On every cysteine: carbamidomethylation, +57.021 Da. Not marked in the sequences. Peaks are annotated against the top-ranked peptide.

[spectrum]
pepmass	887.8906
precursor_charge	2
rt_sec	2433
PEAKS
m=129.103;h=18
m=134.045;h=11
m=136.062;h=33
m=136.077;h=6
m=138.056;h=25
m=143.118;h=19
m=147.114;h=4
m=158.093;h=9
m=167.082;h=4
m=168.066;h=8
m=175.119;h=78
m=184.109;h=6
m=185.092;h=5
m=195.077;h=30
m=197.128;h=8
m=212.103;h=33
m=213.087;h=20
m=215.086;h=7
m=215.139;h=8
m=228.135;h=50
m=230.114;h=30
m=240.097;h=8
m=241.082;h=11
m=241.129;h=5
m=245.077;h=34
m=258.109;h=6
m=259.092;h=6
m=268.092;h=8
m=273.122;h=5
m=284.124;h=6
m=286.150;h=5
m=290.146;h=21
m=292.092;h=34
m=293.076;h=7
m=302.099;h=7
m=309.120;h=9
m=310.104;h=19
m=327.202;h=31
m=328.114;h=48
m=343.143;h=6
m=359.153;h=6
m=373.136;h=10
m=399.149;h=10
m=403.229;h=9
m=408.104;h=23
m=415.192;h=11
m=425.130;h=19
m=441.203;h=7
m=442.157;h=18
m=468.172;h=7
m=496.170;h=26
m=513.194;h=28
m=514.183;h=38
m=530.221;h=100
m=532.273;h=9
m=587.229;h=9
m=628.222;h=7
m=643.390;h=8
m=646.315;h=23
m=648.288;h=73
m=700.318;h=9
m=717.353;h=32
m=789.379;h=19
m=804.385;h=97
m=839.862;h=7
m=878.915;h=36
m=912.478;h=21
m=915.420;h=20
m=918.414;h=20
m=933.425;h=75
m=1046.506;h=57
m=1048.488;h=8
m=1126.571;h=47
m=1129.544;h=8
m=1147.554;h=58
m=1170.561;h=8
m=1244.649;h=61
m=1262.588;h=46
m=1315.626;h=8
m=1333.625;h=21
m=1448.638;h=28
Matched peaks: 175.12 -> y1 | 290.15 -> y2 | 403.23 -> y3 | 532.27 -> y4 | 646.32 -> y5 | 717.35 -> y6 | 804.39 -> y7 | 933.43 -> y8 | 1046.51 -> y9 | 1147.55 -> y10 | 1262.59 -> y11 | 1333.63 -> y12 | 1448.64 -> y13 | 212.10 -> b2 | 442.16 -> b4 | 513.19 -> b5 | 628.22 -> b6 | 158.09 -> y1-NH3 | 273.12 -> y2-NH3 | 700.32 -> y6-NH3 | 915.42 -> y8-H2O | 1129.54 -> y10-H2O | 195.08 -> b2-NH3 | 309.12 -> b3-H2O | 310.10 -> b3-NH3 | 425.13 -> b4-NH3 | 496.17 -> b5-NH3 | 184.11 -> a2 | 185.09 -> int. PD-CO | 197.13 -> int. TL-H2O | 213.09 -> int. PD | 215.14 -> int. TL | 302.10 -> int. DDA | 328.11 -> int. PDD | 399.15 -> int. PDDA
Ranked matches:
#1 NPDDADTLESANEIDR: confident, 99%
PTMs: none
Elemental formula: C70H111N21O33
Bonds covered: 14 of 15
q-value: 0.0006
Likely co-fragmented peptide: REEDGIVLVDQNACR (2+, m/z 887.43): 286.15 -> b2 | 415.19 -> b3 | 530.22 -> b4 | 648.29 -> y5 | 912.48 -> b8 | 1126.57 -> b10 | 1244.65 -> y11

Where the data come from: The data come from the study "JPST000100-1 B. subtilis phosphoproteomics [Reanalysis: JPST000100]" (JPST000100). The sample was prepared from Bacillus subtilis. Bacterial protein digestion, phosphopeptide enrichment, LC-MS/MS on a TripleTOF 5600. Conditions of this sample: extract: phosphopeptide enrichment. The peptides result from digestion with trypsin. Data acquired on TripleTOF 5600.